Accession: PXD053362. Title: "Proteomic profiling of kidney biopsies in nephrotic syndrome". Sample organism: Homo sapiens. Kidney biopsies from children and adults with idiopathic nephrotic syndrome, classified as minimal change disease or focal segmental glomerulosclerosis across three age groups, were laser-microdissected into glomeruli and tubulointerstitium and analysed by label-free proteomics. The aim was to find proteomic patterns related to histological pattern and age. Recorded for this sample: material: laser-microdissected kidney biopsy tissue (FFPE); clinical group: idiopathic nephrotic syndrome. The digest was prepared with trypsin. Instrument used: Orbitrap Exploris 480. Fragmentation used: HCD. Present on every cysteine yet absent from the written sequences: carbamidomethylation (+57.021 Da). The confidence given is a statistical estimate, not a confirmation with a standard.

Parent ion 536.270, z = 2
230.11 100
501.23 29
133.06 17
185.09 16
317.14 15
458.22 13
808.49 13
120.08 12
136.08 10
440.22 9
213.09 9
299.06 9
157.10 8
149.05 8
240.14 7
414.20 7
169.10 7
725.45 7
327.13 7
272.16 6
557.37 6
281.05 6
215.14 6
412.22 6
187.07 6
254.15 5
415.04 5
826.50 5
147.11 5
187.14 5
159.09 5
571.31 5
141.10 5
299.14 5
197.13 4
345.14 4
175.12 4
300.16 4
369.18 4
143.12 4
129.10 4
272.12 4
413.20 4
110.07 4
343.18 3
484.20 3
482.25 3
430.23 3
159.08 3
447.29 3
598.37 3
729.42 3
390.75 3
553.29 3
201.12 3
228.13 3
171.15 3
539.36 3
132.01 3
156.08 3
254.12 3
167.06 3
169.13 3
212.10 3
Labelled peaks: y1 = 133.06, internal SP-CO = 157.10, a2 = 159.08, internal SP = 185.09, b2 = 187.07, internal LT-CO = 187.14, internal LT-H2O = 197.13, internal IS = 201.12, y2-H2O = 212.10, y2-NH3 = 213.09, internal LT = 215.14, y2 = 230.11, internal SPS = 272.12, a3 = 272.16, y3-H2O = 299.14, b3 = 300.16, y3 = 317.14, internal SPSP = 369.18, y4 = 414.20, b5-H2O = 440.22, b5 = 458.22, y5-NH3 = 484.20, y5 = 501.23, b6 = 571.31
Top hit: ADLTGISPSPN 99%
Elemental formula: C45H74N12O18
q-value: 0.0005
Protein match: Serpin B12 (SERPINB12, Q96P63)
Location: 328-338
Taxon: Homo sapiens
Observed mass: 1070.525 Da
Cleavage: one end was not made by the enzyme